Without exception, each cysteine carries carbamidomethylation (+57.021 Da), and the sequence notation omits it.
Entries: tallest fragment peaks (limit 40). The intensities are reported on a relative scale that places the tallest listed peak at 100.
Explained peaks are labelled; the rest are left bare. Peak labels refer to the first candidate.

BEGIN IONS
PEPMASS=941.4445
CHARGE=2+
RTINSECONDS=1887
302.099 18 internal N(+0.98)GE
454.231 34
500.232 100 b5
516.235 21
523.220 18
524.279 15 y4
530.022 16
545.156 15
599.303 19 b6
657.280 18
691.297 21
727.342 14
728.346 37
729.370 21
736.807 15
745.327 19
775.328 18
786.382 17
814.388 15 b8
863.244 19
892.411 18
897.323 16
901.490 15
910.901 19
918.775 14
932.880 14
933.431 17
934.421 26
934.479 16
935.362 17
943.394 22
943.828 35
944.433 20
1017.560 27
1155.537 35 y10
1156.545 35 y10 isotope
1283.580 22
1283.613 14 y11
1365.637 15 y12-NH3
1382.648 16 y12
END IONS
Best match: VN(+0.98)GEVVQSSNTNQMVFK - 0.80; other - 0.20

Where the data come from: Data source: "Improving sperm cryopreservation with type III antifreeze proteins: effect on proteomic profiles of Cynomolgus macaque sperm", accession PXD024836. The sample: organism: Macaca fascicularis; material: sperm. Enzyme: trypsin. Mass spectrometer used: timsTOF Pro.